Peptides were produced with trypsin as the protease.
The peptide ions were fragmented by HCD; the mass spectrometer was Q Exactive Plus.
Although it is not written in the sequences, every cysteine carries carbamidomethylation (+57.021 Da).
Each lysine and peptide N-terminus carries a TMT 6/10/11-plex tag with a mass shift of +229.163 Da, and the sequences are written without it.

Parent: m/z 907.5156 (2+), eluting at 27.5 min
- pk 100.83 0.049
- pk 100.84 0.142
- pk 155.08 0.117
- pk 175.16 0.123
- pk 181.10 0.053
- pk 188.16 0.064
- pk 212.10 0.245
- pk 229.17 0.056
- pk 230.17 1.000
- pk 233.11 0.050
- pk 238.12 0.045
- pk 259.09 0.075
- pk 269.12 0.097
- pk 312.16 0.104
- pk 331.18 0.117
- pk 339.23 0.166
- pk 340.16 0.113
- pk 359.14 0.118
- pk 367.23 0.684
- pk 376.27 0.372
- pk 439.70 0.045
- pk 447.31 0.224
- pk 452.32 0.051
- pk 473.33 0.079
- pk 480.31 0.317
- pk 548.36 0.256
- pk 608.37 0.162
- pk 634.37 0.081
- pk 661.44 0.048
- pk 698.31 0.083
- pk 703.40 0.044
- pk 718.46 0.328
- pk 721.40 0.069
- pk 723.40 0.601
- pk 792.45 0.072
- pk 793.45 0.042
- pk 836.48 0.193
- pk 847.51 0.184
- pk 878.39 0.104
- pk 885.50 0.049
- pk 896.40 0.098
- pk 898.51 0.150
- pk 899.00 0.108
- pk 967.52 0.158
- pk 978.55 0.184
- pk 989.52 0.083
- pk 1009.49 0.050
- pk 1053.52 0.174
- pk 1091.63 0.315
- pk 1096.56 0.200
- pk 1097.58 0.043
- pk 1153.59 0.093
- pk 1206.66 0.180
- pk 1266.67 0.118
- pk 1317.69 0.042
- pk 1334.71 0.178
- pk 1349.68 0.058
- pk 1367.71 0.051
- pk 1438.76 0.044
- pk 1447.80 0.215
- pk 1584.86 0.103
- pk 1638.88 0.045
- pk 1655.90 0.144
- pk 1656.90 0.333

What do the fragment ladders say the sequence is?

The neutral mass is 1813.017 Da for the 2+ precursor at m/z 907.5156.

Take water plus a proton (19.018) as the start and read the y series from the C-terminus:
y1 376.27: +357.25 = K(+229.16)
y2 447.31: +71.04 = A
y3 548.36: +101.05 = T
y4 661.44: +113.08 = L/I
y5 718.46: +57.02 = G
y6 847.51: +129.05 = E
y7 978.55: +131.04 = M
y8 1091.63: +113.08 = L/I
y9 1206.66: +115.03 = D
y10 1334.71: +128.05 = Q
y11 1447.80: +113.09 = L/I
Intact peptide (MH+) less the final y ion: 366.22 = H with the terminal +229.16

From the N-terminus, the b series, with one proton (1.007) as its origin:
b1 367.23: +366.22 = H with the terminal +229.16
b2 480.31: +113.08 = L/I
b3 608.37: +128.06 = Q
b4 723.40: +115.03 = D
b5 836.48: +113.08 = L/I
b6 967.52: +131.04 = M
b7 1096.56: +129.04 = E
b8 1153.59: +57.03 = G
b9 1266.67: +113.08 = L/I
b10 1367.71: +101.04 = T
b11 1438.76: +71.05 = A
Interval from the last b ion to the full peptide (MH+ less H2O): 357.25 = K(+229.16)

Assigned peptide HLQDLMEGLTAK, theoretical mass 1813.017 Da. Telling L from I takes more than these masses.

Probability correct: 99%
Peak identities:
intact tag: 230.17
a(1): 339.23
b(1): 367.23
y(1): 376.27
y(2): 447.31
a(2): 452.32
b(2): 480.31
y(3): 548.36
b(3): 608.37
y(4): 661.44
y(5): 718.46
b(4): 723.40
b(5): 836.48
y(6): 847.51
prec-H2O++: 898.51
prec-NH3++: 899.00
b(6): 967.52
y(7): 978.55
y(8): 1091.63
b(7): 1096.56
b(8): 1153.59
y(9): 1206.66
b(9): 1266.67
y(10)-NH3: 1317.69
y(10): 1334.71
b(10): 1367.71
b(11): 1438.76
y(11): 1447.80